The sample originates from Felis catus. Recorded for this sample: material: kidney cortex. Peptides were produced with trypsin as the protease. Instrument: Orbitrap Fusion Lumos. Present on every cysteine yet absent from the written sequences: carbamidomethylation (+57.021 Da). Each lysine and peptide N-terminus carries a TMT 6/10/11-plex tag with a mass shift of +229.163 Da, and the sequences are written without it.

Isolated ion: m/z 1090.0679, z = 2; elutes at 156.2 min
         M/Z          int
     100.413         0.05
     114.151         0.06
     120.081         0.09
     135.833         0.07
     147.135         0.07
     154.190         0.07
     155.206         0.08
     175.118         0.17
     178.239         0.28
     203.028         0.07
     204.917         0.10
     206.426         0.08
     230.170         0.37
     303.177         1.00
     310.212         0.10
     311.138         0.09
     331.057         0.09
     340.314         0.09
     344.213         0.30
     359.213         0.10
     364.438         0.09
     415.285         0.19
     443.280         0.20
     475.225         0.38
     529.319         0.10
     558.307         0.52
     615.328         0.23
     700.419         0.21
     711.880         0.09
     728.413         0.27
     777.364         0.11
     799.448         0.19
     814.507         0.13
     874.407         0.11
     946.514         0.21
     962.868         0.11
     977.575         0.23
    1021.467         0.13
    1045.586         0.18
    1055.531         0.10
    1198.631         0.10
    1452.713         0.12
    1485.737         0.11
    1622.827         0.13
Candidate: NVDGIAFVIFGVQDGDQR - 99%
Calculated mass: 2178.1272 Da
Error: -2.7 ppm
Backbone bonds with an ion: 13 of 17
Observed mass: 2178.121 Da
Assignments:
120.08  F immonium
175.12  y1
230.17  intact tag
303.18  y2
344.21  b1
415.29  a2
443.28  b2
475.23  y4
558.31  b3
615.33  b4
700.42  a5
728.41  b5
799.45  b6
874.41  y8
946.51  b7
1021.47  y9
1045.59  b8